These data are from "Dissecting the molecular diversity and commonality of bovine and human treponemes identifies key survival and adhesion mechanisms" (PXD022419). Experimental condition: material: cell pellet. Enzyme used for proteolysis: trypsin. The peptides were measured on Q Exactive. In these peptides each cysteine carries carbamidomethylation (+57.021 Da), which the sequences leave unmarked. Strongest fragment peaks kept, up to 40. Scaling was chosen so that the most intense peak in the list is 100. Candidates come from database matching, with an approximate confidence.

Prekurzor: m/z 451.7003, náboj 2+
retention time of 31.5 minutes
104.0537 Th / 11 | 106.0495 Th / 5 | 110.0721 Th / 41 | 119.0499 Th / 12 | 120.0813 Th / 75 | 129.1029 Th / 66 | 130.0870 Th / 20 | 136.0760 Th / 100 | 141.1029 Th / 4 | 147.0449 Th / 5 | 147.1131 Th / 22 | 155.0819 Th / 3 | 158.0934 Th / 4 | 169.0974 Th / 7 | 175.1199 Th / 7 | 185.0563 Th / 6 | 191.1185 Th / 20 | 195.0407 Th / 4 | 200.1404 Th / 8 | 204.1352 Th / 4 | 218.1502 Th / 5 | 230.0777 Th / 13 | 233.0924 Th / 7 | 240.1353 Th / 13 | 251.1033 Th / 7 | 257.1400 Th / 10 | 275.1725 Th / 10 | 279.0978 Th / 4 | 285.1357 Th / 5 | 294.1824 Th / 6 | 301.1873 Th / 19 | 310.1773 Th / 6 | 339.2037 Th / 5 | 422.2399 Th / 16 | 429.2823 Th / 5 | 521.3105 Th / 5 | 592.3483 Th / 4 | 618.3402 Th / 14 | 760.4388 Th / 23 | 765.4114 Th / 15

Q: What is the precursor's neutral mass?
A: The expression (m/z − 1.00728) × 2 evaluates to 901.386 Da.

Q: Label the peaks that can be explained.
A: immonium F = 120.08, y1-H2O+ = 129.10, y1-NH3+ = 130.09, immonium Y = 136.08, y1+ = 147.11, b2+ = 230.08, y4-NH3++ = 285.14, y2+ = 294.18

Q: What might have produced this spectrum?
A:
1) DNSEYFK	85%
2) something else	15%
Looks chimeric with: YDNAKPAAVFGAK [z=3] - y2+ = 218.15, y3+ = 275.17, b2+ = 279.10, y4+ = 422.24, y5+ = 521.31, y6+ = 592.35, y8+ = 760.44